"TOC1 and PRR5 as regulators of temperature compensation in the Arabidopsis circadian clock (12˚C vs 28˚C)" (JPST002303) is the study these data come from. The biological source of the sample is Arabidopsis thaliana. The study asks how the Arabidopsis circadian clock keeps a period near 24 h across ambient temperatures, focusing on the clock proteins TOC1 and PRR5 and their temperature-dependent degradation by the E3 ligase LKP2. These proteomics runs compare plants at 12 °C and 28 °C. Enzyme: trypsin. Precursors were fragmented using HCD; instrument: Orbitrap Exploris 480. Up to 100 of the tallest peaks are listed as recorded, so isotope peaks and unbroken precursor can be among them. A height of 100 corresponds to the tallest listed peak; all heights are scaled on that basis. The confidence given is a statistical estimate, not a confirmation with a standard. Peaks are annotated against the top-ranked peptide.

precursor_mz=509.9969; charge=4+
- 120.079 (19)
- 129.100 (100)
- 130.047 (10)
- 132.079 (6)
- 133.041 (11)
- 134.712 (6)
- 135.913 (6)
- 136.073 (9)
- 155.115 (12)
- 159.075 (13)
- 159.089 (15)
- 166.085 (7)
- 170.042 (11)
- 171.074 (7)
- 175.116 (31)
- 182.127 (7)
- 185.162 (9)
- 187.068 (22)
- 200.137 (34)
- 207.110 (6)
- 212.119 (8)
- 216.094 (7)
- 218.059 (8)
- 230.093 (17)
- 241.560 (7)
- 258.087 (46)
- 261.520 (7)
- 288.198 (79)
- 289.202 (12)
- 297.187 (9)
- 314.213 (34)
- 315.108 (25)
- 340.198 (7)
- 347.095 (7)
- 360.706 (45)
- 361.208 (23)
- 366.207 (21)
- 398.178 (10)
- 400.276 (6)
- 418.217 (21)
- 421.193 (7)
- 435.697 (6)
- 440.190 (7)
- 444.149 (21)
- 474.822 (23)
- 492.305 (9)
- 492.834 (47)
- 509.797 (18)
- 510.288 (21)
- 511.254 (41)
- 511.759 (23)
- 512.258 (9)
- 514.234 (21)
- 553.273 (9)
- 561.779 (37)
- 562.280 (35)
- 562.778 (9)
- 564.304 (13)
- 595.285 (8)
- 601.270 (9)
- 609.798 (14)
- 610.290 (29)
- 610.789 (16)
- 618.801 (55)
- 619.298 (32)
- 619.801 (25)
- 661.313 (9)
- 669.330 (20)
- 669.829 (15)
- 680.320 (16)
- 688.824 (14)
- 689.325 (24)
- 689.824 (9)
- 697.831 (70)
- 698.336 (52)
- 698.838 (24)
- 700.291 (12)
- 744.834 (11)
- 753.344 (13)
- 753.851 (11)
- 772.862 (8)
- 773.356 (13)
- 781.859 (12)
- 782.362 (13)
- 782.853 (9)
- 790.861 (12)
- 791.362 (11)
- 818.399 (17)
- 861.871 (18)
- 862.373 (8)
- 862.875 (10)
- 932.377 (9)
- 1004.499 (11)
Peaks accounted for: 120.079 (imm F), 133.041 (imm C(cam)), 159.075 (int(GT)), 159.089 (imm W), 175.116 (y(1)), 182.127 (b(2)-H2O), 187.068 (int(GE)), 200.137 (b(2)), 216.094 (int(TN)), 230.093 (int(PC(cam)-CO)), 258.087 (int(PC(cam))), 288.198 (y(2)), 289.202 (y(2) M+1), 297.187 (b(3)), 315.108 (int(PC(cam)G)), 347.095 (int(C(cam)GE)), 360.706 (y(5)(2+)), 361.208 (y(5)(2+) M+1), 418.217 (y(6)(2+)), 440.190 (b(4)-NH3), 444.149 (int(PC(cam)GE)), 514.234 (b(5)), 561.779 (y(8)(2+)), 562.280 (y(8)(2+) M+1), 562.778 (y(8)(2+) M+2), 564.304 (y(4)), 609.798 (y(9)-H2O(2+)), 610.290 (y(9)-NH3(2+)), 610.789 (y(9)-NH3(2+) M+1), 618.801 (y(9)(2+)), 619.298 (y(9)(2+) M+1), 619.801 (y(9)(2+) M+2), 669.330 (y(10)(2+)), 669.829 (y(10)(2+) M+1), 688.824 (y(11)-H2O(2+)), 689.325 (y(11)-NH3(2+)), 689.824 (y(11)-NH3(2+) M+1), 697.831 (y(11)(2+)), 698.336 (y(11)(2+) M+1), 698.838 (y(11)(2+) M+2), 700.291 (b(7)), 753.344 (y(12)-H2O(2+)), 753.851 (y(12)-H2O(2+) M+1), 781.859 (y(13)-H2O(2+)), 782.362 (y(13)-H2O(2+) M+1), 790.861 (y(13)(2+)), 791.362 (y(13)(2+) M+1), 818.399 (y(6)-NH3), 861.871 (y(14)-H2O(2+)), 862.373 (y(14)-H2O(2+) M+1), 862.875 (y(14)-H2O(2+) M+2)
Candidates, best first:
1. KAPC(cam)GEGTNTWDRFELR | firm
Molecular formula: C87H133N27O28S
Calculated mass: 2035.9534 Da
Intensity explained: 65%
Backbone bonds with an ion: 13 of 16
Residues the ladder does not order: K1-A2, T10-W11, F14-E15